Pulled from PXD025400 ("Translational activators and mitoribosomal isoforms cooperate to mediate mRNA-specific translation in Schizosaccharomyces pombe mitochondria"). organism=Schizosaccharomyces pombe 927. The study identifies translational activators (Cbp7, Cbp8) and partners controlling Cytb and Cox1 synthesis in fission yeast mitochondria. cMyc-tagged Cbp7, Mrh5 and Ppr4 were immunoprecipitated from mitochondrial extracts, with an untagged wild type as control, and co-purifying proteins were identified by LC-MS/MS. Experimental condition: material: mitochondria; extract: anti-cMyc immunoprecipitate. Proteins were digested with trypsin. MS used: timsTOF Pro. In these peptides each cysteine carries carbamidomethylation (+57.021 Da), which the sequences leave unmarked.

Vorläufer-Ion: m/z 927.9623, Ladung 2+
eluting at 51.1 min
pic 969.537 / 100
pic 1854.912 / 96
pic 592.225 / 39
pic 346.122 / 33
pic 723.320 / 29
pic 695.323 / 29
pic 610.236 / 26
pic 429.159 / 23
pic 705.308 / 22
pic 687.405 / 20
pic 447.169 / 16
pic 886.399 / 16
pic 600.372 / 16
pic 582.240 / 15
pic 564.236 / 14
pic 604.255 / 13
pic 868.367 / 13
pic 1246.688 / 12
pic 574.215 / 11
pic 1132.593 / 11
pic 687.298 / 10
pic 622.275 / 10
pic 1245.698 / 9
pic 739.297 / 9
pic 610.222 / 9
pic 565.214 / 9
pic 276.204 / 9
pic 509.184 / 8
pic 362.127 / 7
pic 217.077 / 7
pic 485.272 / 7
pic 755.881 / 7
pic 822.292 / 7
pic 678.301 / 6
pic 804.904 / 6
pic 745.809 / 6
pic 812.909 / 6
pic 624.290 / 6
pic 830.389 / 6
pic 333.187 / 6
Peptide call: TEDTYLYPANSPEVKK - 0.99
Protein match: Uncharacterized protein C115.02c (SPBC115.02c, O42895); Precursor neutral mass: 1853.910 Da; Stretches of unproven order: T1-E2, P8-N10, P12-K16
Peak assignments:
pic 969.537 / 100 "y9"
pic 1854.912 / 96 "precursor"
pic 592.225 / 39 "b5-H2O"
pic 346.122 / 33 "b3"
pic 723.320 / 29 "b6"
pic 695.323 / 29 "a6"
pic 610.236 / 26 "b5"
pic 429.159 / 23 "b4-H2O"
pic 705.308 / 22 "b6-H2O"
pic 687.405 / 20 "y6"
pic 447.169 / 16 "b4"
pic 886.399 / 16 "b7"
pic 600.372 / 16 "y5"
pic 582.240 / 15 "a5"
pic 564.236 / 14 "?"
pic 604.255 / 13 "?"
pic 868.367 / 13 "b7-H2O"
pic 1246.688 / 12 "?"
pic 574.215 / 11 "?"
pic 1132.593 / 11 "y10"
pic 687.298 / 10 "?"
pic 622.275 / 10 "?"
pic 1245.698 / 9 "y11"
pic 739.297 / 9 "?"
pic 610.222 / 9 "?"
pic 565.214 / 9 "?"
pic 276.204 / 9 "?"
pic 509.184 / 8 "internal EDTY"
pic 362.127 / 7 "?"
pic 217.077 / 7 "?"
pic 485.272 / 7 "y9++"
pic 755.881 / 7 "?"
pic 822.292 / 7 "?"
pic 678.301 / 6 "?"
pic 804.904 / 6 "?"
pic 745.809 / 6 "?"
pic 812.909 / 6 "y14++"
pic 624.290 / 6 "?"
pic 830.389 / 6 "?"
pic 333.187 / 6 "?"